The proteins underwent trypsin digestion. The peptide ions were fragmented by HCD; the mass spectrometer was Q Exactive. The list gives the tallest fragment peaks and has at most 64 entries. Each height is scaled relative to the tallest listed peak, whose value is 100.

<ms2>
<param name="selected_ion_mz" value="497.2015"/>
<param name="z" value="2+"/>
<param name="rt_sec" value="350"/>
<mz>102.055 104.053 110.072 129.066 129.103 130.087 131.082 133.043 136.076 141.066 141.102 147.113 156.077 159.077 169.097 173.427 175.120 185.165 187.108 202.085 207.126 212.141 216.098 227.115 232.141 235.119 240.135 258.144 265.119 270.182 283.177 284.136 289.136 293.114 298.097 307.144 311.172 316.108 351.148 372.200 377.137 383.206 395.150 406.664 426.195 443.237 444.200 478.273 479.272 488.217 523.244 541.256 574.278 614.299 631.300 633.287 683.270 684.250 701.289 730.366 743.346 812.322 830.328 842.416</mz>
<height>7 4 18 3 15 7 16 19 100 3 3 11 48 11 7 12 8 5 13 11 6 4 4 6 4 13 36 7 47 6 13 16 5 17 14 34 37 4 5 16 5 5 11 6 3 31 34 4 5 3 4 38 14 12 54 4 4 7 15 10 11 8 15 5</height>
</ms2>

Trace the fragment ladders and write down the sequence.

The precursor m/z of 497.2015 at charge 2+ translates to a neutral mass of 992.388 Da.

y series, reading in from the C-terminus, initial value water plus a proton (19.018):
y1 147.113: +128.095 = K
y2 307.144: +160.031 = C(+57.02)
y3 444.200: +137.056 = H
y4 541.256: +97.056 = P
y5 701.289: +160.033 = C(+57.02)
y6 830.328: +129.039 = E
Going from the last y ion to the whole peptide (MH+): 163.07 = Y

Spectrum assigned to YEC(cam)PHC(cam)K (calc. 992.384 Da).

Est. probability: 0.99
Annotated peaks: 102.055 = E immonium; 110.072 = H immonium; 129.103 = y1-H2O+; 130.087 = y1-NH3+; 133.043 = C(cam) immonium; 136.076 = Y immonium; 147.113 = y1+; 265.119 = a2+; 289.136 = y2-H2O+; 293.114 = b2+; 307.144 = y2+; 351.148 = y5++; 395.150 = internal C(cam)PH; 406.664 = y6-H2O++; 426.195 = y3-H2O+; 444.200 = y3+; 523.244 = y4-H2O+; 541.256 = y4+; 701.289 = y5+; 812.322 = y6-H2O+; 830.328 = y6+